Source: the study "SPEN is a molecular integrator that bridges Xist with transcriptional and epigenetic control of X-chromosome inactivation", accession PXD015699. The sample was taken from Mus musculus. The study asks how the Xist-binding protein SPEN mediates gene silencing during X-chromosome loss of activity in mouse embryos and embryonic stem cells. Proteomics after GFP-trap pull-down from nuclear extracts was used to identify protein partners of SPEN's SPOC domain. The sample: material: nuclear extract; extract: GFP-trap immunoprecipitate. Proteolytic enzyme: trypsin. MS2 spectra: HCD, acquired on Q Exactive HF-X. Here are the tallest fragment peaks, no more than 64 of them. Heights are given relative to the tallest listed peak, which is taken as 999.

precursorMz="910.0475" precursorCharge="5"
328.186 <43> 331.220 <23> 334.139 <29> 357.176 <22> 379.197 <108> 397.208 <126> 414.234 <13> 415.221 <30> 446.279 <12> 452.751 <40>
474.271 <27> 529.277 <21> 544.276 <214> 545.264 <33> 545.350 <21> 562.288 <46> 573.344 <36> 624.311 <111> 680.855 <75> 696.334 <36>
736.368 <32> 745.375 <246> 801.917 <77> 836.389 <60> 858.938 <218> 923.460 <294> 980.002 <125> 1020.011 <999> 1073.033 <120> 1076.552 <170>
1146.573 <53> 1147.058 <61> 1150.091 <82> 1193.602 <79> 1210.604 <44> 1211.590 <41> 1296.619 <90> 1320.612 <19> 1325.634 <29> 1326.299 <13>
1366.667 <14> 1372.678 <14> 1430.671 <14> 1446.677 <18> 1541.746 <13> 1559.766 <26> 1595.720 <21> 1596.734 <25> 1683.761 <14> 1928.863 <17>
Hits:
1) VFVGGLSPDTSEEQIKEYFGAFGEIENIELPMDTKTNERR - 90%
Mods: none; Calculated mass: 4545.2010 Da; Mass error: +0.0 ppm; Backbone bonds with an ion: 15 of 39; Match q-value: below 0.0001; Source protein: Heterogeneous nuclear ribonucleoprotein D-like (Hnrnpdl, Q9Z130); Observed mass: 4545.201 Da
Ion assignments:
* 331.220 = y2
* 334.139 = int FGE
* 357.176 = int IEN
* 452.751 = y7^2
* 573.344 = b6
* 624.311 = y10^2
* 680.855 = y11^2
* 736.368 = y12-18^2
* 745.375 = y12^2
* 801.917 = y13^2
* 858.938 = y14^2
* 923.460 = y15^2
* 980.002 = y16^2
* 1073.033 = y18^2
* 1146.573 = y19^2
* 1210.604 = y21^2
* 1446.677 = b14
* 1541.746 = b15-18
* 1559.766 = b15